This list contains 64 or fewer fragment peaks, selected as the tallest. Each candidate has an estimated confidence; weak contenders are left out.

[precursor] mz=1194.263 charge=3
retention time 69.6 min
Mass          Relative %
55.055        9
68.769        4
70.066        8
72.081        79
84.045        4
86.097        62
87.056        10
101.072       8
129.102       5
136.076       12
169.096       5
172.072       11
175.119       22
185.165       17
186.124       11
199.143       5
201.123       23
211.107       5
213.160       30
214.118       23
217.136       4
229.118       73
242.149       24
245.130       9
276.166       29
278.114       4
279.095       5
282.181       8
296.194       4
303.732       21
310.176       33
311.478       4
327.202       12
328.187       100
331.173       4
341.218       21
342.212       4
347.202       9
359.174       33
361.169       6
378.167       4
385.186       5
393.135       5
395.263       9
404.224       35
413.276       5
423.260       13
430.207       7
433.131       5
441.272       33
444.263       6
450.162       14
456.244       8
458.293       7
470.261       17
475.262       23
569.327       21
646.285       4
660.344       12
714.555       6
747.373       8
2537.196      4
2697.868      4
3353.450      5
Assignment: EVVLQPFNATDTLGNYDVLVNVNGGGFSGQAGATR - 90%
Modifications: none
Elemental formula: C156H242N44O53
Calculated mass: 3579.7594 Da
Bonds covered: 11 of 34
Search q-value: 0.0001
Organism: Fructobacillus tropaeoli
Measured neutral mass: 3579.767 Da
Annotated peaks: 175.119 is y1, 276.166 is y2, 347.202 is y3, 404.224 is y4, 475.262 is y5, 660.344 is y7, 747.373 is y8, 229.118 is b2, 328.187 is b3, 441.272 is b4, 569.327 is b5, 211.107 is b2-18, 310.176 is b3-18, 423.260 is b4-18, 201.123 is a2, 413.276 is a4, 172.072 is GN internal, 185.165 is VL-28 internal, 186.124 is VN-28 internal, 199.143 is VV internal, 213.160 is VL internal, 214.118 is VN internal, 217.136 is PF-28 internal, 242.149 is LQ internal, 245.130 is PF internal, 278.114 is NY internal, 279.095 is YD internal, 327.202 is LVN internal, 341.218 is VLQ internal, 359.174 is PFN internal, 378.167 is YDV internal, 430.207 is PFNA internal, 450.162 is GNYD internal, 646.285 is PFNATD internal, 70.066 is P immonium, 72.081 is V immonium, 84.045 is E-18 immonium, 86.097 is L/I immonium, 87.056 is N immonium, 101.072 is Q immonium, 136.076 is Y immonium

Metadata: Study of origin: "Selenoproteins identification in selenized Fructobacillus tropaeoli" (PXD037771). The sample analysed here came from Fructobacillus tropaeoli. Conditions of this sample: strain: CRL 2034; material: cell-free extract; medium: MRSf; time: 24 h growth; extract: size-exclusion chromatography selenium peak fraction, trypsin digest. The proteins had been digested by trypsin. Mass spectrometer: Q Exactive HF. Fragmentation method: HCD.